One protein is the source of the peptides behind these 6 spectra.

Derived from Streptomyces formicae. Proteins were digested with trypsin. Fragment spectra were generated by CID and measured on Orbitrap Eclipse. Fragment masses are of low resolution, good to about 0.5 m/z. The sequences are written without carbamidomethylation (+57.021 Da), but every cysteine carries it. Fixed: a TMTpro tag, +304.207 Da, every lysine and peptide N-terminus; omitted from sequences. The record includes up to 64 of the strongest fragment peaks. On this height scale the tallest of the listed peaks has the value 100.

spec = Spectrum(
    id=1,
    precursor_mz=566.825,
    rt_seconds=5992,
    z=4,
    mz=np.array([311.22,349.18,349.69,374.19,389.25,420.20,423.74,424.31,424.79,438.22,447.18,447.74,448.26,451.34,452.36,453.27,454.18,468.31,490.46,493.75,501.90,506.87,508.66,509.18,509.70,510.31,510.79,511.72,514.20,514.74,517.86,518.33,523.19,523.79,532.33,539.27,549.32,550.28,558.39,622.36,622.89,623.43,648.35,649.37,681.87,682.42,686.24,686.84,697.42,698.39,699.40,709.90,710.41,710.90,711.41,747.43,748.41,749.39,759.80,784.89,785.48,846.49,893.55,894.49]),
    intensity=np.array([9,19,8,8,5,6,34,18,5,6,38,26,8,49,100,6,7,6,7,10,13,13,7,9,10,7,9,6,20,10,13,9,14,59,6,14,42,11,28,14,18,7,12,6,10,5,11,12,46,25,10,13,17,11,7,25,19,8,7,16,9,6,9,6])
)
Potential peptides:
#1 DIDVVGNLLQPVMDK: very high
Ions assigned: y1+ = 451.34, y3+ = 697.42, y5+ = 893.55, y5++ = 447.18, y10++ = 709.90, y11++ = 759.80, b1+ = 420.20, b3+ = 648.35, b4+ = 747.43, b5+ = 846.49, b5++ = 423.74, b6++ = 452.36, b9++ = 622.36, y2-NH3+ = 549.32, y2-NH3+ isotope = 550.28, b3+ isotope = 649.37, y3+ isotope = 698.39, y5+ isotope = 894.49

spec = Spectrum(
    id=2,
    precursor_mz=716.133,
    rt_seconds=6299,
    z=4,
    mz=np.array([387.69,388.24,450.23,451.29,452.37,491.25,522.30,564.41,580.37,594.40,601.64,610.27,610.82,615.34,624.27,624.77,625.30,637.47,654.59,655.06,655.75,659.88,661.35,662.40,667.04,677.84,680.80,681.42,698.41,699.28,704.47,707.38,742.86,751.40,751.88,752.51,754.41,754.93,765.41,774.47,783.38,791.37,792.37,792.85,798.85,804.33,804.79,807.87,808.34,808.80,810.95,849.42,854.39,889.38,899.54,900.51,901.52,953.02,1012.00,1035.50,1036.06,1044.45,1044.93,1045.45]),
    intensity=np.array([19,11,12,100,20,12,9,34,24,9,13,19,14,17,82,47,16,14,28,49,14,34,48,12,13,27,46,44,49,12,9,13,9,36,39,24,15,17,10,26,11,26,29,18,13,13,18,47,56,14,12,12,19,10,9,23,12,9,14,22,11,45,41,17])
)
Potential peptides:
#1 INEIDGDWLFLSTLTSDGEK: very high
Ions assigned: y1+ = 451.29, y2+ = 580.37, y3+ = 637.47, y10++ = 677.84, y11++ = 751.88, y12++ = 808.34, y16++ = 1044.45, b3+ = 661.35, b4+ = 774.47, b10++ = 754.41, b11++ = 810.95, b12++ = 854.39, b15++ = 1012.00, y1+ isotope = 452.37, b3+ isotope = 662.40

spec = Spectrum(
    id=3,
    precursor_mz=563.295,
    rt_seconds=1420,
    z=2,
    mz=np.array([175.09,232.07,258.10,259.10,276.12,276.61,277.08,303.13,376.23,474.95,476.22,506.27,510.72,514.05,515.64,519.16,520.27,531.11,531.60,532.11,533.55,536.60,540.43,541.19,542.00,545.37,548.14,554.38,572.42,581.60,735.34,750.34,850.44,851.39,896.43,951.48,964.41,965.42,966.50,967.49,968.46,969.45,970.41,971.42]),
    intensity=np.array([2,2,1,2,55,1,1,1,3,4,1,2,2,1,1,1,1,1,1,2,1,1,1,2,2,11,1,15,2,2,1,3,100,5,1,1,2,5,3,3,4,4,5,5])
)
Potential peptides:
#1 AGSGSADTR: very high
Ions assigned: y2+ = 276.12, y4++ = 232.07, y8+ = 750.34, b1+ = 376.23, b7+ = 850.44, b8+ = 951.48, y2-NH3+ = 259.10, p-H2O++ = 554.38, b7+ isotope = 851.39

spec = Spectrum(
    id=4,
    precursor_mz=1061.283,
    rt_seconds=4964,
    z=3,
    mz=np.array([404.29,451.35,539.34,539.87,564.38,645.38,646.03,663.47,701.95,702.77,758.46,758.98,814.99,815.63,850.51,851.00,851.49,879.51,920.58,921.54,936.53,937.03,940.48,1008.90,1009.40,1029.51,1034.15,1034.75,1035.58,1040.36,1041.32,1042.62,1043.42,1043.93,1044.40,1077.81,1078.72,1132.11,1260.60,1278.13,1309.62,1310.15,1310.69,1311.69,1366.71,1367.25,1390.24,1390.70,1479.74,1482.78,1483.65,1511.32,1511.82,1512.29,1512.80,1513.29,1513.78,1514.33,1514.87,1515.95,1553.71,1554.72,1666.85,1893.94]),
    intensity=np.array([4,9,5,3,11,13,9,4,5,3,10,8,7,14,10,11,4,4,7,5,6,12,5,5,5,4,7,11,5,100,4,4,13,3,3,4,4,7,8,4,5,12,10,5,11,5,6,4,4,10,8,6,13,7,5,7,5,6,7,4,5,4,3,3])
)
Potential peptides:
#1 VVAAKPDLILAGDM(+15.99)QDEQVLK: very high
Ions assigned: y1+ = 451.35, y2+ = 564.38, y3+ = 663.47, y5+ = 920.58, y8+ = 1310.69, y10+ = 1482.78, y11+ = 1553.71, y12+ = 1666.85, y20++ = 1390.24, b1+ = 404.29, b5+ = 1077.81, b5++ = 539.34, b8++ = 701.95, b9++ = 758.46, b10++ = 814.99, b11++ = 851.00, b13++ = 937.03, b19++ = 1310.15, b20++ = 1366.71, b4+ or b7++ = 645.38, y5+ isotope = 921.54, y8+ isotope = 1311.69, y10+ isotope = 1483.65, y11+ isotope = 1554.72

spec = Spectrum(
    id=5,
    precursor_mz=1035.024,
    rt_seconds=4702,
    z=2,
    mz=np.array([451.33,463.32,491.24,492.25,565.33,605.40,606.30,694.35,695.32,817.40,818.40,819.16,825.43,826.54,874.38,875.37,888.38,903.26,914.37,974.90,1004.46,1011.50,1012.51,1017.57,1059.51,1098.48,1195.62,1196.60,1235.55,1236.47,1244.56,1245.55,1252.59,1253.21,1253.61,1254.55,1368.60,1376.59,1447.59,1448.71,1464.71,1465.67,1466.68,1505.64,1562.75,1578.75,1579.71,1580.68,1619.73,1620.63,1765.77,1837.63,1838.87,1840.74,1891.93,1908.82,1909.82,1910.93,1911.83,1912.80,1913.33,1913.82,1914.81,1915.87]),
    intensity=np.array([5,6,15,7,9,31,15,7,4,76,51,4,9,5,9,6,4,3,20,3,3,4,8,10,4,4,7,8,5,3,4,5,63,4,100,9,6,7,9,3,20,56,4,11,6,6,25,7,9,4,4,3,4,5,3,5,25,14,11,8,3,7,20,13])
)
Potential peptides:
#1 WNPDGPSWMENK: very high
Ions assigned: y1+ = 451.33, y2+ = 565.33, y3+ = 694.35, y4+ = 825.43, y5+ = 1011.50, y6+ = 1098.48, y7+ = 1195.62, y8+ = 1252.59, y10+ = 1464.71, y11+ = 1578.75, b1+ = 491.24, b2+ = 605.40, b4+ = 817.40, b5+ = 874.38, b8+ = 1244.56, y8-NH3+ = 1235.55, y10-NH3+ = 1447.59, a1+ = 463.32, b2+ isotope = 606.30, b4+ isotope = 818.40, y4+ isotope = 826.54, y8-NH3+ isotope = 1236.47, y10-NH3+ isotope = 1448.71

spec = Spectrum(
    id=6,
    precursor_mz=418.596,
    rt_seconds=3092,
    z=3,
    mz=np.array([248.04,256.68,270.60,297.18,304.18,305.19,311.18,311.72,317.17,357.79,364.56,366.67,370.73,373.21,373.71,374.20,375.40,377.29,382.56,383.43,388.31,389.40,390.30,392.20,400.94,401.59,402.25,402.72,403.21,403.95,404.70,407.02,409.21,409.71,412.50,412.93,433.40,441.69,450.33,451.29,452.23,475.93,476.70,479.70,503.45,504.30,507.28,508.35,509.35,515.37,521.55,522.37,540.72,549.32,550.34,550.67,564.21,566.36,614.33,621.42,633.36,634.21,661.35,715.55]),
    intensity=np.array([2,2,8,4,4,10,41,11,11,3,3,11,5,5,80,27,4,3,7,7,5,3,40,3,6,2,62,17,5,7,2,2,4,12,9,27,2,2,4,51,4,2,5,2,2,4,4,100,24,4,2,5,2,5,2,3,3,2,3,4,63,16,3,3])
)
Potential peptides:
#1 AGAELGK: high
Ions assigned: y1+ = 451.29, y2+ = 508.35, y3+ = 621.42, y3++ = 311.18, b3+ = 504.30, b4+ = 633.36, b4++ = 317.17, b5++ = 373.71, b6++ = 402.25, p-H2O+++ = 412.93, y1+ isotope = 452.23, y2+ isotope = 509.35, b4+ isotope = 634.21

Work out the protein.
Iron(III) dicitrate transport system, periplasmic iron-binding protein FecB (KY5_3421, A0A291Q9R6).

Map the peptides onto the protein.
AGSGSADTR (46-54), DIDVVGNLLQPVMDK (113-127), VVAAKPDLILAGDMQDEQVLK (128-148), AGAELGK (198-204), WNPDGPSWMENK (215-226), INEIDGDWLFLSTLTSDGEK (260-279).

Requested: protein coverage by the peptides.
84 of its 331 residues (25%).